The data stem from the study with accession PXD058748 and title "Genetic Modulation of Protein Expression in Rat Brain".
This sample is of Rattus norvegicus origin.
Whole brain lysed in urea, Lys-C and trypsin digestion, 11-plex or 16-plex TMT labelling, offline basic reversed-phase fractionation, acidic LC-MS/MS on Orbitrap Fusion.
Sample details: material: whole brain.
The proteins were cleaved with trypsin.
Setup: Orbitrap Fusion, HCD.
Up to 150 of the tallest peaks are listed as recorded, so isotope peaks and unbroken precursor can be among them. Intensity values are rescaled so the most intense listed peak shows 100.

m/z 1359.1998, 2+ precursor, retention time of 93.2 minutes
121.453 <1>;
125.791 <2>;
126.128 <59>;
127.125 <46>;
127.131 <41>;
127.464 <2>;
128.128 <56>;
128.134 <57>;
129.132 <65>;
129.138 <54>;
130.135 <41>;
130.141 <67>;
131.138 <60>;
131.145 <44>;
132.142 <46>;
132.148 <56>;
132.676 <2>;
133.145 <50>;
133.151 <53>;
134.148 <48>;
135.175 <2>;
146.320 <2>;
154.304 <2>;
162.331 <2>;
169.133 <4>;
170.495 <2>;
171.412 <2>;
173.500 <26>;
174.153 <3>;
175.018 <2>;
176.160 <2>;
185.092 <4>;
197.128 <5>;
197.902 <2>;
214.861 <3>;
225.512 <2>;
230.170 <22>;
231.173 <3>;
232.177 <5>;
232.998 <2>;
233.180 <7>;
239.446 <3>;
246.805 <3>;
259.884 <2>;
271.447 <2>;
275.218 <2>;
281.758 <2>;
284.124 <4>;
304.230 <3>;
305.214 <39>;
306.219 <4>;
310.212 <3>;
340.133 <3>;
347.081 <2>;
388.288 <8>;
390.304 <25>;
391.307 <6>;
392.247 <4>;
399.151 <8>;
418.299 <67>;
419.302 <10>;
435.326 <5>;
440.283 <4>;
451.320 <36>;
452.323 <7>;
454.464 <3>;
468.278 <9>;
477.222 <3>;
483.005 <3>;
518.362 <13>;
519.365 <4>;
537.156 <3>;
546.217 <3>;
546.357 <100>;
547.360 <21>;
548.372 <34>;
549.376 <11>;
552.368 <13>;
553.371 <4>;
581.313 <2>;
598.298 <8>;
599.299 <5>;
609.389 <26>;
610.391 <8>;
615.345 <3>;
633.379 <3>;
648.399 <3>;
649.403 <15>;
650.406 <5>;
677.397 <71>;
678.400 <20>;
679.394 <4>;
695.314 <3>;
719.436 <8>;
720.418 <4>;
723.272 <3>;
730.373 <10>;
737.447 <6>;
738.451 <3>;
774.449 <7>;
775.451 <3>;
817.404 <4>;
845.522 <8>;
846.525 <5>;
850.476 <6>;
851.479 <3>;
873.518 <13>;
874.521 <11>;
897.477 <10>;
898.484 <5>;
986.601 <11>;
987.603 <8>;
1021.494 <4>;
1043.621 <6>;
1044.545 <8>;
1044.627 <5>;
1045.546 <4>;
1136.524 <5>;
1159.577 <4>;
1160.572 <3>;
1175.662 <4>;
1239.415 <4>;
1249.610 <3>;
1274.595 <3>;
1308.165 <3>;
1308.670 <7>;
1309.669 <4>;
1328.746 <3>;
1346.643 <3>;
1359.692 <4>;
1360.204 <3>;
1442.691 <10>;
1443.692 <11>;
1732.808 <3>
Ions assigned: 451.32 y(1), 552.37 y(2), 609.39 y(3), 737.45 y(4), 897.48 y(5), 1044.55 y(6), 1159.58 y(7), 1274.60 y(8), 1442.69 y(10), 418.30 b(1), 546.36 b(2), 677.40 b(3), 774.45 b(4), 873.52 b(5), 986.60 b(6), 1043.62 b(7), 719.44 y(4)-H2O, 720.42 y(4)-NH3, 390.30 a(1), 518.36 a(2), 649.40 a(3), 845.52 a(5), 169.13 int(PV-CO), 197.13 int(PV), 284.12 int(PAD), 310.21 int(PVL), 399.15 int(PADD), 546.22 int(PADDF), 305.21 tag ion, 126.13 reporter, 127.13 reporter, 127.13 reporter, 128.13 reporter, 128.13 reporter, 129.13 reporter, 129.14 reporter, 130.14 reporter, 130.14 reporter, 131.14 reporter, 131.15 reporter, 132.14 reporter, 132.15 reporter, 133.15 reporter, 133.15 reporter, 134.15 reporter, 306.22 tag ion isotope, 391.31 a(1) isotope, 419.30 b(1) isotope, 452.32 y(1) isotope, 519.37 a(2) isotope, 547.36 b(2) isotope, 553.37 y(2) isotope, 610.39 y(3) isotope, 650.41 a(3) isotope, 678.40 b(3) isotope, 738.45 y(4) isotope, 775.45 b(4) isotope, 846.53 a(5) isotope, 874.52 b(5) isotope, 898.48 y(5) isotope, 987.60 b(6) isotope, 1044.63 b(7) isotope, 1045.55 y(6) isotope, 1160.57 y(7) isotope, 1443.69 y(10) isotope
Proposed peptides:
* (tmtpro)-LQMPVLGMTPADDFC(cam)QGTK(tmtpro), probability 0.99
PTMs: a TMTpro tag on the N-terminus, carbamidomethylation on C15 and a TMTpro tag on K19
Elemental formula: C106[13C]14H195N25[15N]4O35S3
Calculated mass: 2716.3884 Da
Backbone bonds with an ion: 16 of 18
Protein's organism: Rattus norvegicus
Measured neutral mass: 2716.385 Da